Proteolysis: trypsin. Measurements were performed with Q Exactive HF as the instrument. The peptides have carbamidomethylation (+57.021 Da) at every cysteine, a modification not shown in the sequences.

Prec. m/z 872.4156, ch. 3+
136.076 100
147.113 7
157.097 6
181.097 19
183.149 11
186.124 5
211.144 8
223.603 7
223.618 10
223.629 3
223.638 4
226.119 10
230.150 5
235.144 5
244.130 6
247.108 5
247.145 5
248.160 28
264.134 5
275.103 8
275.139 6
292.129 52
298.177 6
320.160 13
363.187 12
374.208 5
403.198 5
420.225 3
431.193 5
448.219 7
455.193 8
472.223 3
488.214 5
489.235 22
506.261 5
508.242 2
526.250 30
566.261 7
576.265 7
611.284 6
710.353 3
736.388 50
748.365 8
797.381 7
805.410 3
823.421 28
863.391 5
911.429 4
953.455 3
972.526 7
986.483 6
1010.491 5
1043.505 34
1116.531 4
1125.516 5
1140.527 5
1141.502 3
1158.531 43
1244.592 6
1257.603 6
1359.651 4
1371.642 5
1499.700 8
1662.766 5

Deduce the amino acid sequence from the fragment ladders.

The precursor appears at m/z 872.4156 with charge 3+; its neutral mass is 2614.225 Da.

y ions in order from the C-terminus, measured from water plus a proton (19.018):
y1 147.113: +128.095 = K
y2 248.160: +101.047 = T
y3 363.187: +115.027 = D
y4 526.250: +163.063 = Y
y6 736.388: +210.138 = possibly L/I + P
y7 823.421: +87.033 = S
y8 986.483: +163.062 = Y
y9 1043.505: +57.022 = G
y10 1158.531: +115.026 = D
y11 1257.603: +99.072 = V
y12 1371.642: +114.039 = N
y ion 1499.700: +128.058 = possibly Q, or A + G
y ion 1662.766: +163.066 = Y
The whole peptide (MH+) lies 952.47 above the last y ion, matching an unassigned stretch

In the b series, reading runs from the N-terminus and begins at a proton (1.007):
b ion 157.097: +156.090 = possibly R, or G + V
b ion 320.160: +163.063 = Y
b ion 448.219: +128.059 = Q
b ion 611.284: +163.065 = Y
b ion 710.353: +99.069 = V
b ion 1116.531: +406.178 = an unassigned stretch
b ion 1244.592: +128.061 = possibly Q, or A + G

Joining the ladders at b 710.353 and y 1662.766: 243.12 = possibly D + K, or G + W, or R + S

Result: {156.090}YQYV{243.12}Y{128.061}NVDGYS{210.138}YDTK, incomplete where a mass is shown.

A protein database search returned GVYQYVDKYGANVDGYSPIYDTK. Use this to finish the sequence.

156.090 = GV (calculated 156.090)
243.12 = DK (calculated 243.122)
128.061 = GA (calculated 128.059)
210.138 = PI (calculated 210.137)
The whole peptide comes to 2614.223 Da, against 2614.225 measured.

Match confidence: firm
Peak annotations:
mz,ion
147.113,y1
248.160,y2
363.187,y3
526.250,y4
736.388,y6
823.421,y7
986.483,y8
1043.505,y9
1158.531,y10
1257.603,y11
1371.642,y12
1499.700,y14
1662.766,y15
157.097,b2
320.160,b3
448.219,b4
611.284,b5
710.353,b6
1116.531,b9
1244.592,b11
230.150,y2-H2O
508.242,y4-H2O
805.410,y7-H2O
1140.527,y10-H2O
1141.502,y10-NH3
431.193,b4-NH3
420.225,a4
183.149,internal PI-CO
211.144,internal PI
244.130,internal DK
264.134,internal YQ-CO
292.129,internal YQ
298.177,internal SPI
374.208,internal PIY
455.193,internal YQY
489.235,internal PIYD
506.261,internal YVDK
136.076,Y immonium